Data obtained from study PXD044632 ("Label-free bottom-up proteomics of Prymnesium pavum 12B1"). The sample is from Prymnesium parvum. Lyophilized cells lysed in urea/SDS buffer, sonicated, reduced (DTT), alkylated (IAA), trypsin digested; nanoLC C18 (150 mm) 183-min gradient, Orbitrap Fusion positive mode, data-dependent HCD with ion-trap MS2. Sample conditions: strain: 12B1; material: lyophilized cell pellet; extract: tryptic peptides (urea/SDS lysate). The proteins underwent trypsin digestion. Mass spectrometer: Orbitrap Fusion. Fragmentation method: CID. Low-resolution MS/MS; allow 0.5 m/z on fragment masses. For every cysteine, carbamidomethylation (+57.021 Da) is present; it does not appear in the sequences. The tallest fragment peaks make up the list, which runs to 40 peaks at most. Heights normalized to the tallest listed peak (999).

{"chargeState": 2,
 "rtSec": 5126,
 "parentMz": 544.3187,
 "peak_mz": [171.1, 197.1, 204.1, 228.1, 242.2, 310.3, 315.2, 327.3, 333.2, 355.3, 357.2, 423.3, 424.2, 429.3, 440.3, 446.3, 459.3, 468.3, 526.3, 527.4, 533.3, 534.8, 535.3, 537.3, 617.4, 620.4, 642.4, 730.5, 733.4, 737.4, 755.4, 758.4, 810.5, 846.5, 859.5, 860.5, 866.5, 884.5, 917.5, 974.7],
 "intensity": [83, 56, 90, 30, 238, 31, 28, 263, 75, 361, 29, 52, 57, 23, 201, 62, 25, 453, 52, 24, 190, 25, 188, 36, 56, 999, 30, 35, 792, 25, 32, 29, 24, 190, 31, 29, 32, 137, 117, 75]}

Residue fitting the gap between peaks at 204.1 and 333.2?
The gap is 129.1, which matches glutamate (E), residue mass 129.0.

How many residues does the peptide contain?
Number of residues: 11.

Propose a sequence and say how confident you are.
LGALLSSLEGK, confident, 99%

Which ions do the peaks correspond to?
b2 = 171.1, y2 = 204.1, b3 = 242.2, y3-H2O = 315.2, a4 = 327.3, y3 = 333.2, b4 = 355.3, y4-NH3 = 429.3, a5 = 440.3, y4 = 446.3, y9 2+ = 459.3, b5 = 468.3, y5 = 533.3, parent-H2O 2+ = 535.3, b6-H2O = 537.3, y6 = 620.4, b7 = 642.4, y7 = 733.4, b8-H2O = 737.4, b8 = 755.4, y8 = 846.5, b9-H2O = 866.5, b9 = 884.5, y9 = 917.5, y10 = 974.7

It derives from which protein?
60S acidic ribosomal protein P2 (AB1Y20_007583, A0AB34IXY2), residues 38 to 48.

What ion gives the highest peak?
The annotation at m/z 620.4 is y6, which stands for the last 6 residues (SSLEGK), charge 1+.

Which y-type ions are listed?
y2, y3, y4, y5, y6, y7, y8, y9 and y10.